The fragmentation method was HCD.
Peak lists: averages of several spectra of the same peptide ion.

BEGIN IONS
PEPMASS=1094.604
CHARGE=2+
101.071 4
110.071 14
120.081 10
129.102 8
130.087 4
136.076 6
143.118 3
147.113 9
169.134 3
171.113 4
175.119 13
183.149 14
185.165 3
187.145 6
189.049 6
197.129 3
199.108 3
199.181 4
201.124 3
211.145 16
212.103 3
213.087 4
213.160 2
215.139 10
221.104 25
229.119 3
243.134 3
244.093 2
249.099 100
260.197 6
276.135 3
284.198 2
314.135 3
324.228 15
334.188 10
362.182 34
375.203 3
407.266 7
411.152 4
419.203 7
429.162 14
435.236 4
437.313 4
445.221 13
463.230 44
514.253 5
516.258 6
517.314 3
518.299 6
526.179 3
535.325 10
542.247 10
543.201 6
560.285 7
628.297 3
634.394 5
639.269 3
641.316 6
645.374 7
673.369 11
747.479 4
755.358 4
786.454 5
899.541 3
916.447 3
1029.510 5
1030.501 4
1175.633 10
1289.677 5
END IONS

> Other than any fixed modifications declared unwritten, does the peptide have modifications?
Yes. On the peptide: cyclisation to pyroglutamate on Q1.

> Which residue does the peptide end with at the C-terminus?
K, lysine.

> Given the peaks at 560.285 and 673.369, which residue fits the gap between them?
Gap 113.084: leucine or isoleucine (L/I), residue mass 113.084.

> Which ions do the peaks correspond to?
y1 (147.113), y2 (260.197), y3 (407.266), y4 (535.325), y5 (634.394), y6 (747.479), y10 (1175.633), y11 (1289.677), b2 (249.099), b3 (362.182), b4 (463.230), b5 (560.285), b6 (673.369), b7 (786.454), b8 (899.541), y1-H2O (129.102), y1-NH3 (130.087), y4-H2O (517.314), y4-NH3 (518.299), b4-H2O (445.221), a2 (221.104), a3 (334.188), a4 (435.236), a6 (645.374), internal TP-CO (171.113), internal PI-CO (183.149), internal LV-CO (185.165), internal IT-CO (187.145), internal IT-H2O (197.129), internal TP (199.108), internal DL-CO (201.124), internal PI (211.145), internal NP (212.103), internal PD (213.087), internal LV (213.160), internal IT (215.139), internal DL (229.119), internal QF (276.135), internal PDT (314.135), internal PIL (324.228), internal VQF (375.203), internal PDTD (429.162), internal PILI (437.313), internal PDTDL (542.247), internal PDTDLV (641.316), imm(Q) (101.071), imm(H) (110.071), imm(F) (120.081)

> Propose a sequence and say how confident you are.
{"Q[-17.0265]HITPILINPDTDLVQFLK": "99%"}

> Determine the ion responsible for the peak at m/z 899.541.
m/z 899.541 is identified as b8, representing the first 8 residues (QHITPILI), charge 1+.

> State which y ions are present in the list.
y1, y2, y3, y4, y5, y6, y10 and y11.